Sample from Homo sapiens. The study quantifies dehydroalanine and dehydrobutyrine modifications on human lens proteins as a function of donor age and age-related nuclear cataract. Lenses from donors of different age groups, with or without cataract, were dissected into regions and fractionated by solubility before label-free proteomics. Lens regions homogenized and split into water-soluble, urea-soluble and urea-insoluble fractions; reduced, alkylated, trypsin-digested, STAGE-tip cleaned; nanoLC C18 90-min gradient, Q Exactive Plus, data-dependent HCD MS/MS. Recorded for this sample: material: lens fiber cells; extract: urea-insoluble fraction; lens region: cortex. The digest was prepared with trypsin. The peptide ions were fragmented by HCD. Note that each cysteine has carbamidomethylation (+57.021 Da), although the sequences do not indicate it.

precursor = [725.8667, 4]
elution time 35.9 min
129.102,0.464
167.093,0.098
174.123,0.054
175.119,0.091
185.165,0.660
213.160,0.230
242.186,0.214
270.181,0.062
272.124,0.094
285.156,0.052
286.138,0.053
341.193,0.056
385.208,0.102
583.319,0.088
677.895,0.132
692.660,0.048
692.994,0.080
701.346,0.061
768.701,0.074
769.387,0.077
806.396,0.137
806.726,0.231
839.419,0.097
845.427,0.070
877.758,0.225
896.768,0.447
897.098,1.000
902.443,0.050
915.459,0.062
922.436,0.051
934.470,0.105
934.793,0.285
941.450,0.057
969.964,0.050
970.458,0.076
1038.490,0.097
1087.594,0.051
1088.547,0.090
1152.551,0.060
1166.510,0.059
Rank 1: VLGDVIEVHGK[Glutaryl]HEERQDEHGFISR, 35%; something unlisted, 65%
Interpreted peaks:
m/z 175.12: y1
m/z 185.17: a2
m/z 213.16: b2
m/z 242.19: a3
m/z 270.18: b3
m/z 272.12: GDV internal
m/z 385.21: b4
m/z 692.66: y16^3+
m/z 692.99: y16^3+ M+1
m/z 768.70: y18^3+
m/z 806.40: y19^3+
m/z 806.73: y19^3+ M+1
m/z 839.42: y20^3+
m/z 845.43: y7
m/z 877.76: y21^3+
m/z 896.77: y22^3+
m/z 897.10: y22^3+ M+1
m/z 934.47: y23^3+
m/z 941.45: y14^2+
m/z 969.96: y15^2+
m/z 970.46: y15^2+ M+1
m/z 1038.49: y16^2+
m/z 1152.55: y18^2+